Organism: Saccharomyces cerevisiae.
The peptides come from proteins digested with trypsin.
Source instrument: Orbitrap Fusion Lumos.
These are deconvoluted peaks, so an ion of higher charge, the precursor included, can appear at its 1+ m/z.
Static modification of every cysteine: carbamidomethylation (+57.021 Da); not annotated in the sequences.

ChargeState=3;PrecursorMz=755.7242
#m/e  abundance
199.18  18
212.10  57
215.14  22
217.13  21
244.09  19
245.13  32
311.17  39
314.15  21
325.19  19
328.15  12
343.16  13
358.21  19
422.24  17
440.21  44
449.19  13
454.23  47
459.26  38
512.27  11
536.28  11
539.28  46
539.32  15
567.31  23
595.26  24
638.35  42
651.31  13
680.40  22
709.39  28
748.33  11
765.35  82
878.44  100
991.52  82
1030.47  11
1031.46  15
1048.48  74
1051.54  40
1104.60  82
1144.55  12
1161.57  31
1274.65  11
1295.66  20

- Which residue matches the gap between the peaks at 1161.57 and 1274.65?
  It works out to 113.08, which fits leucine or isoleucine (L/I) (residue mass 113.08).

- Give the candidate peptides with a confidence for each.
  #1 MSFTQPINEILILNDNFQK (0.99)

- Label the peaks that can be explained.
  422.24 (y3), 536.28 (y4), 651.31 (y5), 765.35 (y6), 878.44 (y7), 991.52 (y8), 1104.60 (y9), 595.26 (b5), 1048.48 (b9), 1161.57 (b10), 1274.65 (b11), 748.33 (y6-NH3), 449.19 (b4-H2O), 1030.47 (b9-H2O), 1031.46 (b9-NH3), 244.09 (NE internal), 325.19 (PIN internal), 343.16 (LND internal), 454.23 (PINE internal), 567.31 (PINEI internal), 680.40 (PINEIL internal)

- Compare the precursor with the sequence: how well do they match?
  The computed m/z is 755.7243; the error is therefore -0.1 ppm.

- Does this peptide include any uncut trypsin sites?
  It has none.

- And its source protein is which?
  Nucleoporin NUP82 (NUP82, P40368), residues 479 to 497.

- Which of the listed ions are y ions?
  y3, y4, y5, y6, y7, y8 and y9.